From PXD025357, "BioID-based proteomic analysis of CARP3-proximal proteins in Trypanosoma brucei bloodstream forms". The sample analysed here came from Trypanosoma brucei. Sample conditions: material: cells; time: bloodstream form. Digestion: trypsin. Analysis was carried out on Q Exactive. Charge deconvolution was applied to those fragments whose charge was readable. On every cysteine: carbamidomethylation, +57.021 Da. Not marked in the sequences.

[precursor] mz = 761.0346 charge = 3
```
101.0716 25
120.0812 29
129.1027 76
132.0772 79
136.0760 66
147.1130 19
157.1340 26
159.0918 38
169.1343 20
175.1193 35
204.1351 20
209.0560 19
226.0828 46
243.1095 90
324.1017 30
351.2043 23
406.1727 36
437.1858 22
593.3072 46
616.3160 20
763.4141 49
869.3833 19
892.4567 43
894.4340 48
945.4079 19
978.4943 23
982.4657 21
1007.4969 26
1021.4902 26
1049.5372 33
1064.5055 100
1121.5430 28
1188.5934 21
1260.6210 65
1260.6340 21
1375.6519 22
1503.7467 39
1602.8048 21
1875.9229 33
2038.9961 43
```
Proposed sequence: NQYCIVKDPVGDEGINQFGK
Probability correct: 99%
Formula: C99H153N27O33S
Calculated monoisotopic mass: 2280.0845 Da
Precursor mass error: -1.1 ppm
Share of listed intensity explained: 66%
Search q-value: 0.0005
Order taken from the database: N1-Q2, C4-I5, P9-V10, G11-D12, G14-I15, N16-Q17
Fragment ions: imm. Q 101.0716, imm. F 120.0812, y1-18 129.1027, imm. Y 136.0760, y1 147.1130, y2 204.1351, b2-17 226.0828, b2 243.1095, YC internal 324.1017, y3 351.2043, b3 406.1727, YCI internal 437.1858, y5 593.3072, y7 763.4141, y8 892.4567, b8 1021.4902, y10 1064.5055, y12 1260.6210, y13 1375.6519, y14 1503.7467, y15 1602.8048, y17 1875.9229, y18 2038.9961